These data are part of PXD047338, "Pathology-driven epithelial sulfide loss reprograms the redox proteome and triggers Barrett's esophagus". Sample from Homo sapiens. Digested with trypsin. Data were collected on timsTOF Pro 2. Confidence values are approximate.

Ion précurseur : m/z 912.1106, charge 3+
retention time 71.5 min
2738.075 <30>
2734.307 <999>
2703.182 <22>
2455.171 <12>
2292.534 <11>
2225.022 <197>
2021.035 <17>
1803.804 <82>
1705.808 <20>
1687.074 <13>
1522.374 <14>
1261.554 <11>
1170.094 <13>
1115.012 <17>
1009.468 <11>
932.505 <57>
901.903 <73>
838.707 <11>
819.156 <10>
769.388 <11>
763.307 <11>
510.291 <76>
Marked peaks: {"510.29": "b(5)+", "901.90": "y(15)++", "932.51": "b(9)+", "2225.02": "y(19)+", "2734.31": "parent+"}
ID: APLDIPIPDPPPKDDEM[Oxidation]ETDKQEK
Posterior probability: 0.60
Measured neutral mass: 2733.310 Da